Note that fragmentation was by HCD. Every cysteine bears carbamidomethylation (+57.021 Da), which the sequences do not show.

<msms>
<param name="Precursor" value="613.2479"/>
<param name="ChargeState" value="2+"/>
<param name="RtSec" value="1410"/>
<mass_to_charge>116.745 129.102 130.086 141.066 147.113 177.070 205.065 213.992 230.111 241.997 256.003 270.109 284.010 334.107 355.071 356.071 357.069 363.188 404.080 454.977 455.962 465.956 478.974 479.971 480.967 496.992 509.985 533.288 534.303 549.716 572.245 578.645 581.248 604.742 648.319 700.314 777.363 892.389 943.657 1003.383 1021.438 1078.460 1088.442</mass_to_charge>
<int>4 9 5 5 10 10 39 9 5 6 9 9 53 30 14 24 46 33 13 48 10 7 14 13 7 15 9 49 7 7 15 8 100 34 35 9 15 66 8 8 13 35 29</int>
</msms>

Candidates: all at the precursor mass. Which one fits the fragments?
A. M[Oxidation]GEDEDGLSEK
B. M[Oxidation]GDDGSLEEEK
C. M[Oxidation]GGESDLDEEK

Which one? A, M[Oxidation]GEDEDGLSEK. Totals of matched b and y ions: 10 for A, 4 for B and 4 for C.

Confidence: 99%
Peak annotations: 147.113 y1, 363.188 y3, 533.288 y5, 648.319 y6, 777.363 y7, 892.389 y8, 1021.438 y9, 1078.460 y10, 205.065 b2, 334.107 b3, 129.102 y1-H2O, 130.086 y1-NH3, 141.066 b2-CH4SO, 270.109 b3-CH4SO, 177.070 a2, 581.248 parent-CH4SO++, 604.742 parent-NH3++